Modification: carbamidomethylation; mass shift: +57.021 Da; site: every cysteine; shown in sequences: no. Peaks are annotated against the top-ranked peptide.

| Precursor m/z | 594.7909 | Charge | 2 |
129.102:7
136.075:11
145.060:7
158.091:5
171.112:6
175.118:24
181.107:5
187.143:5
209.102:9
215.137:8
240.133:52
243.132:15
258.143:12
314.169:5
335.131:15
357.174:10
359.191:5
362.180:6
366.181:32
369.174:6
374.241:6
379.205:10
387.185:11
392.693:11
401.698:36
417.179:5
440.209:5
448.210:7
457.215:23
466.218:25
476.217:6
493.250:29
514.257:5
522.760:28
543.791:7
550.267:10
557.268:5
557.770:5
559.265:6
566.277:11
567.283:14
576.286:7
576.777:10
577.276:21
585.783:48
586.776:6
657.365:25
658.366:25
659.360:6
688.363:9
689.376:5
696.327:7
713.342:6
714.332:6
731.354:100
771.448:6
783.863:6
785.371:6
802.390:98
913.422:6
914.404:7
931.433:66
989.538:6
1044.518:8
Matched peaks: 175.118 y(1)+ | 379.205 y(3)+ | 493.250 y(4)+ | 731.354 y(6)+ | 366.181 y(6)++ | 802.390 y(7)+ | 401.698 y(7)++ | 931.433 y(8)+ | 466.218 y(8)++ | 1044.518 y(9)+ | 522.760 y(9)++ | 566.277 y(10)++ | 145.060 b(2)+ | 258.143 b(3)+ | 387.185 b(4)+ | 696.327 b(7)+ | 158.091 y(1)-NH3+ | 362.180 y(3)-NH3+ | 476.217 y(4)-NH3+ | 576.286 y(5)-H2O+ | 713.342 y(6)-H2O+ | 714.332 y(6)-NH3+ | 357.174 y(6)-H2O++ | 785.371 y(7)-NH3+ | 392.693 y(7)-H2O++ | 913.422 y(8)-H2O+ | 914.404 y(8)-NH3+ | 457.215 y(8)-H2O++ | 557.268 y(10)-H2O++ | 240.133 b(3)-H2O+ | 369.174 b(4)-H2O+ | 440.209 b(5)-H2O+ | 359.191 a(4)+ | 585.783 p-H2O++ | 181.107 int(AH-CO) | 209.102 int(AH) | 215.137 int(LE-CO) | 243.132 int(LE) | 314.169 int(LEA) | 557.770 y(10)-H2O++ 13C
Ranked matches:
1. GSLEAHTNGFR | high
Formula: C50H77N17O17
Error: -0.9 ppm
Share of listed intensity explained: 77%
Bonds covered: 8 of 10
From protein: FACT complex subunit spt-16 (spt-16, Q9N5R9)
Peptide ends: one end was not made by the enzyme
Stretches of unproven order: H6-T7, G9-F10

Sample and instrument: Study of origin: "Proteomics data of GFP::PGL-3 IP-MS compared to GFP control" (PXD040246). The sample material stems from Caenorhabditis elegans. Sample conditions: material: embryos; treatment: heat stress (26 °C); extract: GFP-Trap immunoprecipitation. Proteolysis: trypsin. MS/MS on Orbitrap Exploris 480, fragmentation by HCD.